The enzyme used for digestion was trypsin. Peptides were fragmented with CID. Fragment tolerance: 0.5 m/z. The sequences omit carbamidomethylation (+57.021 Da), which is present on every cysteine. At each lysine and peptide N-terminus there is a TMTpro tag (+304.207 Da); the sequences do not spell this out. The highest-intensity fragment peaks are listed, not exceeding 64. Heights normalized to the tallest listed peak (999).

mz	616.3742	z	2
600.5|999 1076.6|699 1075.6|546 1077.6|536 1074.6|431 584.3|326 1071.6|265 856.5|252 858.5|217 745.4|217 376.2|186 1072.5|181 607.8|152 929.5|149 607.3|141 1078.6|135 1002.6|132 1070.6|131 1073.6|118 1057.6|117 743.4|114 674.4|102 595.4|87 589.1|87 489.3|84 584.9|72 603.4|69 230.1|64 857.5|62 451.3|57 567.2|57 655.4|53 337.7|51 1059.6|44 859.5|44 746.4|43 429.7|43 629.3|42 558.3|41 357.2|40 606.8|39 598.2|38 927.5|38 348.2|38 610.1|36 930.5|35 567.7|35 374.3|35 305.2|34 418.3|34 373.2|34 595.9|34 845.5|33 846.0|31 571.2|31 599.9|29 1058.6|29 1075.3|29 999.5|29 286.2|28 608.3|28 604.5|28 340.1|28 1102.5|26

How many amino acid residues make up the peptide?
Peptide length = 9 residues.

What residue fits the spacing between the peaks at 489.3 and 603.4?
The peaks are 114.1 apart, matching asparagine (N) with residue mass 114.0.

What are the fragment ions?
y3 +AQR (374.3), y5 +AL (558.3), y6 +A (629.3), y7 +N (743.4), y8 +I (856.5), b1 +A (376.2), b2 +I (489.3), b3 +N (603.4), b4 +A (674.4), b5 +A (745.4), b6 +L (858.5), b7 +A (929.5), b8 +Q (1057.6), y2-NH3 (286.2), y3-NH3 (357.2), a1 (348.2), precursor-H2O²⁺ (607.3), b3 isotope (604.5), b5 isotope (746.4), y8 isotope (857.5), b6 isotope (859.5), b7 isotope (930.5), b8 isotope (1058.6)

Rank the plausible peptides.
AINAALAQR - very strong, 99%

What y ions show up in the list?
y3, y5, y6, y7 and y8.

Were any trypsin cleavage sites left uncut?
Missed cleavages: none.

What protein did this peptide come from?
Transcription initiation factor IIA subunit 2 (GTF2A2, P52657), residues 43 to 51.

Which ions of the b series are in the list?
b1, b2, b3, b4, b5, b6, b7 and b8.